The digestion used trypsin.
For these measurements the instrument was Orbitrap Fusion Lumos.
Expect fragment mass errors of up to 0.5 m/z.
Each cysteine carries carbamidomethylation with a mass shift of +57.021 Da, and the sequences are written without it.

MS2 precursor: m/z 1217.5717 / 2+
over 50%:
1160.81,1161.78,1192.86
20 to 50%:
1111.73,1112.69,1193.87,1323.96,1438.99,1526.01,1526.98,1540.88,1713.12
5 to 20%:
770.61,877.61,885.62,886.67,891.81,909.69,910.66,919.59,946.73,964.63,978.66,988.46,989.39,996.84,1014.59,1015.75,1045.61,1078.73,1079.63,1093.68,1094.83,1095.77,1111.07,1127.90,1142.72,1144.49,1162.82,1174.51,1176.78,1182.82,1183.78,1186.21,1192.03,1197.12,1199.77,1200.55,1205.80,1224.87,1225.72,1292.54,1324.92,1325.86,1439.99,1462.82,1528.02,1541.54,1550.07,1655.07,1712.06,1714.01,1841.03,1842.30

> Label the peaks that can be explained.
770.61 y6, 885.62 y7, 1014.59 y8, 1127.90 y9, 1224.87 y10, 1323.96 y11, 1438.99 y12, 1526.01 y13, 1655.07 y14, 1712.06 y15, 1841.03 y16, 1094.83 y19++, 1144.49 y20++, 909.69 b8, 1111.73 b10, 1550.07 b14, 978.66 b9-H2O, 1093.68 b10-H2O, 1192.86 b11-H2O, 1182.82 a11, 910.66 b8 13C, 1015.75 y8 13C, 1112.69 b10 13C, 1193.87 b11-H2O 13C, 1225.72 y10 13C, 1324.92 y11 13C, 1439.99 y12 13C, 1526.98 y13 13C, 1713.12 y15 13C

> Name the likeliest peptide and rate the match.
- FVFSLEGESDVPLEDETM(ox)FVK (0.99)

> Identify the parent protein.
C2 domain-containing protein (SELMODRAFT_439849, D8R7S6), residues 56 to 76.

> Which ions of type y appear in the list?
y6, y7, y8, y9, y10, y11, y12, y13, y14, y15, y16, y19 and y20.

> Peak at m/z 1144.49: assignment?
m/z 1144.49 = y20++; the last 20 residues (VFSLEGESDVPLEDETMFVK), charge 2+.

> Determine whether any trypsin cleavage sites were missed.
Zero.